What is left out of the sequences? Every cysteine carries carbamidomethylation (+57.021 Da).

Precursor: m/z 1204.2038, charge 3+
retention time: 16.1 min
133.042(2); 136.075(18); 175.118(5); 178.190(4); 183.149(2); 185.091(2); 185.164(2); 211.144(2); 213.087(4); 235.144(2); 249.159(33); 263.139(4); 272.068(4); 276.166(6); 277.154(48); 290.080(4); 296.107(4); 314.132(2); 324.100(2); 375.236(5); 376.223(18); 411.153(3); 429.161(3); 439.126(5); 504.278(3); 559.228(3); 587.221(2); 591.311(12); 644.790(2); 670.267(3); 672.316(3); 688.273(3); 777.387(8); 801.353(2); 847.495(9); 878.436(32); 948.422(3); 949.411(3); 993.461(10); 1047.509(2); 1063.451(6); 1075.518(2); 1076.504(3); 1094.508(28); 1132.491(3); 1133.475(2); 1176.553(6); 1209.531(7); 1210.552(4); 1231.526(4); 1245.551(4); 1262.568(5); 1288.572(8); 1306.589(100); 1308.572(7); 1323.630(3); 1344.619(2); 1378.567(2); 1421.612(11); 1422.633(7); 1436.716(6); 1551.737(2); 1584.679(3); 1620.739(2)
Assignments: imm(C(cam)) (133.042), imm(Y) (136.075), y1 (175.118), int. DP-CO (185.091), int. DP (213.087), int. YV-CO (235.144), a2 (249.159), int. YV (263.139), int. EC-H2O (272.068), y2 (276.166), b2 (277.154), int. EC (290.080), int. CY-CO (296.107), int. PDT (314.132), int. CY (324.100), y3 (375.236), b3 (376.223), int. DPDT (429.161), int. CYD (439.126), y4 (504.278), y5 (591.311), y11-H2O++ (644.790), y6 (777.387), y7 (878.436), y8 (993.461), b10 (1075.518), y9-H2O (1076.504), y9 (1094.508), y10 (1209.531), y11-H2O (1288.572), y11 (1306.589), b12 (1323.630), y12 (1421.612), b13 (1436.716), b14 (1551.737), y13 (1584.679)
Assignment: IYVLGGYDGHTFLDSVECYDPDTDTWSEVTR 99%
Modifications: only the fixed ones | Molecular formula: C160H228N38O56S | Precursor error: +0.4 ppm | Explained intensity: 80% | Neutral mass: 3609.590 Da | Order taken from the database: I1-Y2, L4-H10, T11-F12, S15-C18

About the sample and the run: The proteins were cleaved with trypsin. Instrument for these spectra: Orbitrap Fusion Lumos.